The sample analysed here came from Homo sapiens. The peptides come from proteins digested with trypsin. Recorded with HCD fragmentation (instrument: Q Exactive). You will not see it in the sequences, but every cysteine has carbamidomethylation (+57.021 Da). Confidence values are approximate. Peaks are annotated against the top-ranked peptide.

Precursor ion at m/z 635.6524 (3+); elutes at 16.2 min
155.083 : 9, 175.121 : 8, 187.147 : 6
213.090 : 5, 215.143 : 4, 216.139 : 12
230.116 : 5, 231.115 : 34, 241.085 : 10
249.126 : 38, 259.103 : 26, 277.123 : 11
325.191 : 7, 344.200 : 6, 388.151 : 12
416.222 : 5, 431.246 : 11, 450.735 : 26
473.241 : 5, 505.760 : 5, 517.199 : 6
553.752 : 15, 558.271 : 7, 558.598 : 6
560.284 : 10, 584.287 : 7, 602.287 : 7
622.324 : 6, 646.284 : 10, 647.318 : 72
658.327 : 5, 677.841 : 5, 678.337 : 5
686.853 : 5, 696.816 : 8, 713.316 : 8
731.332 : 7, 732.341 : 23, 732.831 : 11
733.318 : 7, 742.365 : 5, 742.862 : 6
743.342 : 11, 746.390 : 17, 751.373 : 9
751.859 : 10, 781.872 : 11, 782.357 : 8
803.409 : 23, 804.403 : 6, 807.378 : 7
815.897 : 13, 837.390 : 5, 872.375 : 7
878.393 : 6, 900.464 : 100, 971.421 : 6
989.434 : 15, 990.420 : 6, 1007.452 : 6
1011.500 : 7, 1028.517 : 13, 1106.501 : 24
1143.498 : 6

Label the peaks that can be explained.
1106.501  y10
732.341  y14++
553.752  y10++
781.872  y15++
743.342  y7
646.284  y12++
696.816  y13++
175.121  y1
872.375  y8
325.191  b3-H2O
187.147  a2
837.390  y16-NH3++
215.143  b2

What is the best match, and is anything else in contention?
LTQVATGQPHEGSSYSSR
Reliability: 99%
Alternatives: nothing close

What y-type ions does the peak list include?
y1, y7, y8, y10, y12, y13, y14 and y15.

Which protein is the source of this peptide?
Mediator of RNA polymerase II transcription subunit 11 (MED11, Q9P086), residues 70 to 87.

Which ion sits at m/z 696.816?
It is y13++ at m/z 696.816: the last 13 residues (TGQPHEGSSYSSR), charge 2+.